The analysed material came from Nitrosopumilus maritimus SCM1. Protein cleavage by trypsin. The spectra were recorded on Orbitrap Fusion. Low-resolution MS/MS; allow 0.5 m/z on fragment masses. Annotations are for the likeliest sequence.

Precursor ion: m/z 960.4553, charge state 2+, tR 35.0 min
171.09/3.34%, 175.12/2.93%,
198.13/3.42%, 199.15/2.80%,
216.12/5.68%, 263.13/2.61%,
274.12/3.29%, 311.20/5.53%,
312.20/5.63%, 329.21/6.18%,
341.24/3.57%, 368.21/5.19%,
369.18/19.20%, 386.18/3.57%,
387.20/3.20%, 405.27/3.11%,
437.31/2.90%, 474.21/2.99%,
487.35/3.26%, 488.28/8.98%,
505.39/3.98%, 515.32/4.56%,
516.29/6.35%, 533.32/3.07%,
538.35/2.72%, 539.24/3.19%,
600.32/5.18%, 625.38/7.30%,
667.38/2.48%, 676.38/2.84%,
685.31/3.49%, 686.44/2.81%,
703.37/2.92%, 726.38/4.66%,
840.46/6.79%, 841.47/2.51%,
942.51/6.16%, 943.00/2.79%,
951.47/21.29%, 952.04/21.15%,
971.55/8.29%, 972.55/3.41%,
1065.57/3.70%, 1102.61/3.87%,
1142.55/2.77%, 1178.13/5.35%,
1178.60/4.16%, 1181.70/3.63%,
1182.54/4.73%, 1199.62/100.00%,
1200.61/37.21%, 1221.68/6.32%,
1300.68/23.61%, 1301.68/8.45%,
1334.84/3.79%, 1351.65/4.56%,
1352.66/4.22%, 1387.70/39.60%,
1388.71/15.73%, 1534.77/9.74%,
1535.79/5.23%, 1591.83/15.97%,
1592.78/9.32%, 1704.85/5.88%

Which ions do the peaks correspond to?
mz,ion
175.12,y1
274.12,y2
437.31,y3
538.35,y4
625.38,y5
726.38,y6
840.46,y7
971.55,y8
1102.61,y9
1199.62,y10
600.32,y10++
1300.68,y11
1387.70,y12
1534.77,y13
1591.83,y14
1704.85,y15
216.12,b2
329.21,b3
386.18,b4
533.32,b5
1181.70,y10-H2O
1182.54,y10-NH3
198.13,b2-H2O
311.20,b3-H2O
312.20,b3-NH3
368.21,b4-H2O
369.18,b4-NH3
515.32,b5-H2O
516.29,b5-NH3
703.37,b7-H2O
505.39,a5
951.47,parent-H2O++
841.47,y7 13C
972.55,y8 13C
1200.61,y10 13C
1301.68,y11 13C
1388.71,y12 13C
1535.79,y13 13C
1592.78,y14 13C

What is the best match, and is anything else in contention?
QSLGFSTPMMNTSTYVR (almost certain)

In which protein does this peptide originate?
DNA-directed RNA polymerase subunit beta (Nmar_0347, A9A459), residues 668 to 684.

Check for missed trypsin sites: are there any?
Count: 0.

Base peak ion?
You are looking at y10 at m/z 1199.62, which corresponds to the last 10 residues (PMMNTSTYVR), charge 1+.